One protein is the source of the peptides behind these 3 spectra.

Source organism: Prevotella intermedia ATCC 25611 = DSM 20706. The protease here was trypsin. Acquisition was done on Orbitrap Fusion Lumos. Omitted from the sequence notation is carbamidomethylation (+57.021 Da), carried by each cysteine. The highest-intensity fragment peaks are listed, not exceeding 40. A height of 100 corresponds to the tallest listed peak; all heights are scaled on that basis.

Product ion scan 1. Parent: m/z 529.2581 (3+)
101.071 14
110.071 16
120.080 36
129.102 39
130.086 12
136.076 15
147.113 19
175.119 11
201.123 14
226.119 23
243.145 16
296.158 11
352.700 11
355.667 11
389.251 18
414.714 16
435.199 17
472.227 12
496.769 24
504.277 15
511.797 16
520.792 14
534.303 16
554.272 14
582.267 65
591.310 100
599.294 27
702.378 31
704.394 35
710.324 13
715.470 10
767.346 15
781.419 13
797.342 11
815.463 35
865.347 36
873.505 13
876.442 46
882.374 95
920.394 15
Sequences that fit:
1. DRYFQGDISDNKK [99%]
Fragment assignments:
- immonium Q, 101.071
- immonium F, 120.080
- y1-H2O, 129.102
- y1-NH3, 130.086
- immonium Y, 136.076
- y1, 147.113
- int. IS, 201.123
- int. NK, 243.145
- y5²⁺, 296.158
- y6²⁺, 352.700
- b5²⁺, 355.667
- y3, 389.251
- b3, 435.199
- y4, 504.277
- a4, 554.272
- b4, 582.267
- y5, 591.310
- y6, 704.394
- b5, 710.324
- b6, 767.346
- b7-NH3, 865.347
- y8, 876.442
- b7, 882.374

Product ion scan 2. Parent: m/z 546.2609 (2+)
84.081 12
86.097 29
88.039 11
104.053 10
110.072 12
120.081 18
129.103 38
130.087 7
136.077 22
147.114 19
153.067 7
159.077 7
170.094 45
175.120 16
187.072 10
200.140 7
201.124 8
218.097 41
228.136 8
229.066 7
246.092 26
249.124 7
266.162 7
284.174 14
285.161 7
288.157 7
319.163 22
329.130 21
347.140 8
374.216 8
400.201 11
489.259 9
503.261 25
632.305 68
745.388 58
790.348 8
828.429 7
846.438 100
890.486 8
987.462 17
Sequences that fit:
1. NMTIEEQAR [99%]
Fragment assignments:
- immonium L/I, 86.097
- immonium M, 104.053
- y1, 175.120
- a2, 218.097
- b2-NH3, 229.066
- b2, 246.092
- b3-H2O, 329.130
- b3, 347.140
- y3, 374.216
- y4, 503.261
- y5, 632.305
- y6, 745.388
- y7-H2O, 828.429
- y7, 846.438

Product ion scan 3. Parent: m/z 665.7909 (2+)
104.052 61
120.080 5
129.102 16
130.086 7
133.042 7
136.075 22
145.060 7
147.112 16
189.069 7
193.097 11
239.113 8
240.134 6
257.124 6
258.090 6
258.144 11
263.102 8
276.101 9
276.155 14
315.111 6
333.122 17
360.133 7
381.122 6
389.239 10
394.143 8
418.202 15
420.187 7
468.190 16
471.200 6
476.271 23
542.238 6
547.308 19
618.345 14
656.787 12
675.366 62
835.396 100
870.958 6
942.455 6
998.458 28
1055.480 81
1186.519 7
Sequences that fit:
1. SGMGYCGAASIEK [99%]
Fragment assignments:
- immonium M, 104.052
- y1-H2O, 129.102
- y1-NH3, 130.086
- immonium C(cam), 133.042
- immonium Y, 136.075
- b2, 145.060
- y1, 147.112
- int. GM, 189.069
- b3-H2O, 258.090
- y2-H2O, 258.144
- b3, 276.101
- y2, 276.155
- b4-H2O, 315.111
- b4, 333.122
- int. CGAA, 360.133
- int. GYC, 381.122
- y3, 389.239
- y8²⁺, 418.202
- y4, 476.271
- y5, 547.308
- y6, 618.345
- prec-H2O²⁺, 656.787
- y7, 675.366
- y8, 835.396
- y9, 998.458
- y10, 1055.480
- y11, 1186.519

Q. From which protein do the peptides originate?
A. Inosine-5'-monophosphate dehydrogenase (guaB, A0A0S3ULB8).

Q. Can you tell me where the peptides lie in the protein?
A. NMTIEEQAR (88-96), DRYFQGDISDNKK (416-428), SGMGYCGAASIEK (457-469).

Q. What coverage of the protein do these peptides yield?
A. That is 35 of 504 residues, so 7%.